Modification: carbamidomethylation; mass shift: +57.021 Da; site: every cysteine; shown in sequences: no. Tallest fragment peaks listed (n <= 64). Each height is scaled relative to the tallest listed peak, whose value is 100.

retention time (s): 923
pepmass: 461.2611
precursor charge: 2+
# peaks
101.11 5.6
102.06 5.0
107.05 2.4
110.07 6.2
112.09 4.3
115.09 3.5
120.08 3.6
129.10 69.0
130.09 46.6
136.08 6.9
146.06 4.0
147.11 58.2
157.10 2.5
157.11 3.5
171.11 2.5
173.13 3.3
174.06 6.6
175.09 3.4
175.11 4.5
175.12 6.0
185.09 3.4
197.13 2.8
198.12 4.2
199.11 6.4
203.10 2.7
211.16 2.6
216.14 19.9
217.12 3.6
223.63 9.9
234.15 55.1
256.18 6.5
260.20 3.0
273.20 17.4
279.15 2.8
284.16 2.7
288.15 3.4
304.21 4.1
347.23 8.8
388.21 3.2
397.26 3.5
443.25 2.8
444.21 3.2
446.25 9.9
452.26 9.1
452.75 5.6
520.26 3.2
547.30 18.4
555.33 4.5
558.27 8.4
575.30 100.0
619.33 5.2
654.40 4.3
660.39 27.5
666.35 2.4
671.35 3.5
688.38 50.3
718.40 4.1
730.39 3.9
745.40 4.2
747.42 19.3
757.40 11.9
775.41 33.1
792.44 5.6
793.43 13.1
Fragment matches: y1 at 147.11 | y2 at 234.15 | y3 at 347.23 | y5 at 666.35 | b2 at 256.18 | b3 at 446.25 | b4 at 575.30 | b4^2 at 288.15 | b5 at 688.38 | b6 at 775.41 | b6^2 at 388.21 | y1-18 at 129.10 | y1-17 at 130.09 | y2-18 at 216.14 | y2-17 at 217.12 | b4-17 at 558.27 | b4-18^2 at 279.15 | b5-17 at 671.35 | b6-18 at 757.40 | a4 at 547.30 | a5 at 660.39 | a6 at 747.42 | parent-18^2 at 452.26 | parent-17^2 at 452.75 | imm K at 101.11 | imm E at 102.06 | imm R-17 at 112.09
Peptide: RVW(+3.99)ELSK, good
Elemental formula: C41H68N12O12 | Precursor mass error: -0.3 ppm | Share of listed intensity explained: 77% | Bond coverage: 5 of 6 | Neutral mass: 920.508 Da | Order taken from the database: R1-V2

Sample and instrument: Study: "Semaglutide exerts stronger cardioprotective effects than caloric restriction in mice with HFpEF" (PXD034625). Source species: Mus musculus. The sample: material: blood plasma. Proteolysis was carried out with trypsin. The experiment used HCD for fragmentation.